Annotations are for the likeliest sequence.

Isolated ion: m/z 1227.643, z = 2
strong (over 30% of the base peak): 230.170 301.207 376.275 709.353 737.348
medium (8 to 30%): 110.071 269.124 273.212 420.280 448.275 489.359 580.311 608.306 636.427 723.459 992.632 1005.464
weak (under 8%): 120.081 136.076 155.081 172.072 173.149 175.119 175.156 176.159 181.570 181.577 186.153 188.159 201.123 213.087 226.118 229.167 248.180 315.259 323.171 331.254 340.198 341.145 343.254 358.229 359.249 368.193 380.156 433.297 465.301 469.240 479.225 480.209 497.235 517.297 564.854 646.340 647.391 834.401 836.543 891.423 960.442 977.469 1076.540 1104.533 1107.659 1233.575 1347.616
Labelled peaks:
ion	m/z
imm. F	120.081
int. PG	155.081
int. GN	172.072
int. LS	201.123
tag ion	230.170
int. PGN	269.124
a1	273.212
b1	301.207
y1-NH3	359.249
int. PGNV	368.193
y1	376.275
a2	420.280
b2	448.275
y2	489.359
int. PGNVE	497.235
a3	580.311
b3	608.306
y3	636.427
a4	709.353
y4	723.459
b4	737.348
b5	834.401
y5	836.543
b6	891.423
a7	977.469
y7	992.632
b7	1005.464
a8	1076.540
b8	1104.533
y8	1107.659
b9	1233.575
b10	1347.616
Proposed peptide: [+229.1629]-AFC[+57.0215]EPGNVENN[+0.9840]GVLSFIK[+229.1629]
Probability: 98%
Mods: a TMT 6/10/11-plex tag on the N-terminus, carbamidomethylation on C3, deamidation on N11 and a TMT 6/10/11-plex tag on K18 | Calculated mass: 2453.2666 Da | Share of listed intensity explained: 81% | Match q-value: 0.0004 | Order not shown by the fragments: G12-V13

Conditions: Taxon: Mus musculus. Experimental condition: strain: C57BL/6J background; material: hippocampus; time: postnatal day 20; extract: total proteome (phospho-enrichment flow-through), high-pH reversed-phase fraction; tmt mix: 5 control and 5 Ndr1/2 double knockout hippocampi; fraction: high-pH fraction 4. Cleavage enzyme: trypsin. The fragmentation method was HCD, and the measurements were made on Orbitrap Eclipse.